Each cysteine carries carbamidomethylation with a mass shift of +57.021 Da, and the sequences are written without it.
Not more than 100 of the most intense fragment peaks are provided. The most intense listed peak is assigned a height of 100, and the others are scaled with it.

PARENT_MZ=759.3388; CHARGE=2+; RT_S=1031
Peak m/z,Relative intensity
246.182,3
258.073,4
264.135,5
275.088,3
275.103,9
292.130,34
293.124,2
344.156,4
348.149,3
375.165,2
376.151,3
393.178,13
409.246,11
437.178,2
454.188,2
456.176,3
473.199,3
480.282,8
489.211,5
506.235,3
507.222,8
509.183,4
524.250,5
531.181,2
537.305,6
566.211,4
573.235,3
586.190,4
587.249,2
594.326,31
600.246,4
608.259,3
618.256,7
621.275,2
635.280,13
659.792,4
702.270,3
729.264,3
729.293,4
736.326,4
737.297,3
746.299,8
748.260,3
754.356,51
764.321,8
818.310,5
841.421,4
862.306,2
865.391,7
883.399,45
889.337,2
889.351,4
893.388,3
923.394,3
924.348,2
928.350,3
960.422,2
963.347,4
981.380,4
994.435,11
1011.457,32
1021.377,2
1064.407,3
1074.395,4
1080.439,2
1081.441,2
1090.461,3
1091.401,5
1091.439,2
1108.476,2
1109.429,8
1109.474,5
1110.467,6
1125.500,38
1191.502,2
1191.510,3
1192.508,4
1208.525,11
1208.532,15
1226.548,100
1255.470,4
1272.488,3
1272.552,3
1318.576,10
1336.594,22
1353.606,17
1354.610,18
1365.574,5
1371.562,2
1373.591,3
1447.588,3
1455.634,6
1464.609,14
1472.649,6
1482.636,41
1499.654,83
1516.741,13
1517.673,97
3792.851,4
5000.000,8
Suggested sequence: YQTNQECGGAYVK (confidence 99%)
Chemical formula: C64H96N18O23S; Theoretical neutral mass: 1516.6616 Da; Precursor error: +0.9 ppm; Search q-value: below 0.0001; Measured neutral mass: 1516.663 Da; Order not fixed by the main ion series: none
Assignments:
246.182 → y(2)
264.135 → a(2)
275.103 → b(2)-NH3
292.130 → b(2)
344.156 → int(QTN)
375.165 → b(3)-H2O
376.151 → b(3)-NH3
393.178 → b(3)
409.246 → y(3)
473.199 → int(TNQE)
480.282 → y(4)
489.211 → b(4)-H2O
506.235 → y(9)^2
507.222 → b(4)
537.305 → y(5)
594.326 → y(6)
618.256 → b(5)-NH3
635.280 → b(5)
736.326 → a(6)
754.356 → y(7)
764.321 → b(6)
865.391 → y(8)-H2O
883.399 → y(8)
924.348 → b(7)
981.380 → b(8)
994.435 → y(9)-NH3
1011.457 → y(9)
1021.377 → b(9)-NH3
1081.441 → a(10)
1108.476 → y(10)-NH3
1109.429 → b(10)
1125.500 → y(10)
1208.532 → y(11)-H2O
1226.548 → y(11)
1255.470 → b(11)-NH3
1272.488 → b(11)
1336.594 → y(12)-H2O
1354.610 → y(12)
1371.562 → b(12)
1517.673 → precursor

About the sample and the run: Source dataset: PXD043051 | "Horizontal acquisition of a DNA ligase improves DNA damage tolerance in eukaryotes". The sample analysed here came from Adineta vaga. Sample details: material: whole animal soluble protein extract. Proteins were cut into peptides with trypsin. Spectrometer: timsTOF Pro.